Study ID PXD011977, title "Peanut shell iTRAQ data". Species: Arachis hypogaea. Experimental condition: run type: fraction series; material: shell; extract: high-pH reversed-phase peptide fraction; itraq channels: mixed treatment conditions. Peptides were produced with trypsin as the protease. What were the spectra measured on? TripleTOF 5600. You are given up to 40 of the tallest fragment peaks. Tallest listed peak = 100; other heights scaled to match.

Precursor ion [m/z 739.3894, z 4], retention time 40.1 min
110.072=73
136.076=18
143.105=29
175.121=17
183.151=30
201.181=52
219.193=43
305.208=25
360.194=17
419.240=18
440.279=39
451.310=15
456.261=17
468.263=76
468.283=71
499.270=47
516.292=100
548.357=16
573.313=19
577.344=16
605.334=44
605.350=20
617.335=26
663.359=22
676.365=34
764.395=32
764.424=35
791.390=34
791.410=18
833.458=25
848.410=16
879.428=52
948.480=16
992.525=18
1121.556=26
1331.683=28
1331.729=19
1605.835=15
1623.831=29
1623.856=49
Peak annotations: H immonium = 110.072, Y immonium = 136.076, y1+ = 175.121, whole tag = 305.208, y3+ = 419.240, a1+ = 440.279, b1+ = 468.283, y4-NH3+ = 499.270, y4+ = 516.292, a2+ = 577.344, b2+ = 605.334, y5+ = 617.335, int DK(itraq8)D = 663.359, b3+ = 676.365, y6+ = 764.395, b4+ = 791.390, b5+ = 848.410, y7+ = 879.428, y8+ = 992.525, y9+ = 1121.556, y11+ = 1331.683, b9-H2O+ = 1605.835, b9+ = 1623.856
Match: (itraq8)-YHAN(deam)GIDK(itraq8)DPIEIDFTPPFR
Est. probability: 0.98
Mods: an iTRAQ 8-plex tag on the N-terminus, deamidation on N4 and an iTRAQ 8-plex tag on K8
Formula: C122[13C]14H204N32[15N]2O39
Calculated mass: 2953.5435 Da
Precursor error: -5.1 ppm
Share of listed intensity explained: 63%
Backbone bonds with an ion: 14 of 19
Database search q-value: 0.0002
Observed mass: 2953.528 Da
Residues the ladder does not order: I6-D9, P10-I11, P18-F19